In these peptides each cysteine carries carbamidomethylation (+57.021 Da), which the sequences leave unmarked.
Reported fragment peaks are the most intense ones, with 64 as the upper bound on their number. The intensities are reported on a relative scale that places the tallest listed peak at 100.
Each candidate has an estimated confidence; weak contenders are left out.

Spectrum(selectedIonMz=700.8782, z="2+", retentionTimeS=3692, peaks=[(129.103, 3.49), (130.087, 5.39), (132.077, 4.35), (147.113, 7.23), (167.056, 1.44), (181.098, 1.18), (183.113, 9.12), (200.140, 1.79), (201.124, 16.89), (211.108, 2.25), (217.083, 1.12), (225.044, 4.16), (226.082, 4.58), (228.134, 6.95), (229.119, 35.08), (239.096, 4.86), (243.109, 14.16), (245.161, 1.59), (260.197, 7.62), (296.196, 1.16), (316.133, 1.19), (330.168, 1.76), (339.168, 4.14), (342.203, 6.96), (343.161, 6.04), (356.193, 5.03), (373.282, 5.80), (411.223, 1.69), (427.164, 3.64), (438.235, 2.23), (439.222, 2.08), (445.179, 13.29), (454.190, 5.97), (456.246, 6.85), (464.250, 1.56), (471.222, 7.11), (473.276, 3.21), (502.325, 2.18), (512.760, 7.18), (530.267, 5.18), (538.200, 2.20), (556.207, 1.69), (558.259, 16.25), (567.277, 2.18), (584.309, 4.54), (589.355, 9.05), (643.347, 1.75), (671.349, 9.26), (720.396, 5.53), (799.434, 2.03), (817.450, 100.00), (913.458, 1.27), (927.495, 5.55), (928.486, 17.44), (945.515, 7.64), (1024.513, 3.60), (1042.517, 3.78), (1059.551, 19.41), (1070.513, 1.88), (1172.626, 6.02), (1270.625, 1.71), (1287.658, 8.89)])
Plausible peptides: {"IDLNQPMSEILK": "99%"}
Precursor mass error: +2.7 ppm | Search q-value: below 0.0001 | Source protein: Fumarate hydratase class I (fumB, Q57DG1) | Protein's organism: Brucella abortus | Order taken from the database: none
Annotated peaks:
y1 147.113
y2 260.197
y3 373.282
y4 502.325
y5 589.355
y6 720.396
y7 817.450
y8 945.515
y9 1059.551
y10 1172.626
y11 1287.658
b2 229.119
b3 342.203
b4 456.246
b5 584.309
y1-H2O 129.103
y1-NH3 130.087
y7-H2O 799.434
y8-H2O 927.495
y8-NH3 928.486
y8-H2O(2+) 464.250
y9-NH3 1042.517
y11-NH3 1270.625
b2-H2O 211.108
b4-H2O 438.235
b4-NH3 439.222
b5-NH3 567.277
a2 201.124
internal-LN-CO 200.140
internal-SE 217.083
internal-LN 228.134
internal-NQ 243.109
internal-PMS 316.133
internal-SEI 330.168
internal-DLN 343.161
internal-LNQ 356.193
internal-PMSE 445.179
internal-DLNQ 471.222
internal-PMSEI 558.259
internal-PMSEIL 671.349

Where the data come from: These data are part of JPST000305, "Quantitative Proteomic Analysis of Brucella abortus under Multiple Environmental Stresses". Biological source: Brucella abortus. Experimental condition: strain: 104-M; material: cells. For digestion, trypsin was used. The measurements were made on Q Exactive.